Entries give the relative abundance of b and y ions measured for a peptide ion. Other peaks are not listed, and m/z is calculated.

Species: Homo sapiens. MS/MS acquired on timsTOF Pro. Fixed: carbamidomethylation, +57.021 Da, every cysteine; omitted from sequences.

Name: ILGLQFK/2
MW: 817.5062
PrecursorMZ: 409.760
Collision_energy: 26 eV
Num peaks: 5
284.197 45 b3
422.240 30 y3
535.324 42 y4
592.345 50 y5
705.429 100 y6

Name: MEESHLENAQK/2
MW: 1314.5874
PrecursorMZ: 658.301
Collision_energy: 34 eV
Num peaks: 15
261.090 42 b2
390.133 82 b3
460.251 67 y4
477.165 53 b4
589.294 79 y5
614.224 66 b5
702.378 100 y6
727.308 49 b6
839.437 56 y7
856.351 51 b7
926.469 79 y8
970.393 59 b8
1041.431 74 b9
1055.512 35 y9
1184.554 35 y10

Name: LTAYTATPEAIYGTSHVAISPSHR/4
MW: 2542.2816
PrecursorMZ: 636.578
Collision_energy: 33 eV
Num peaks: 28
215.139 38 b2
286.176 75 b3
312.178 37 y2
348.693 31 y6++
496.263 70 y4
545.791 74 y10++
550.287 42 b5
583.295 36 y5
621.324 41 b6
624.826 65 y12++
696.379 100 y6
706.357 69 y13++
722.372 38 b7
762.900 50 y14++
767.416 60 y7
798.418 54 y15++
819.425 6 b8
862.939 59 y16++
866.484 45 y8
888.944 49 b17++
911.466 67 y17++
961.990 52 y18++
997.508 70 y19++
1003.543 34 y9
1019.504 26 b10
1048.032 66 y20++
1090.575 35 y10
1248.644 42 y12

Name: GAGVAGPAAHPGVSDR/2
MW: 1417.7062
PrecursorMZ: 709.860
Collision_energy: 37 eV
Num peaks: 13
413.214 82 b6
533.268 77 y5
630.321 77 y6
652.341 88 b9
767.379 100 y7
789.400 88 b10
838.417 82 y8
909.454 24 y9
1006.506 31 y10
1042.543 65 b13
1063.528 84 y11
1134.565 45 y12
1244.602 86 b15

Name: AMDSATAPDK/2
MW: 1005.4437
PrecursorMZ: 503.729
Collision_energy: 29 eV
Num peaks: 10
262.140 33 y2
359.193 100 y3
405.144 45 b4
430.230 23 y4
531.277 25 y5
602.314 27 y6
648.266 29 b7
689.346 21 y7
804.373 9 y8
935.414 27 y9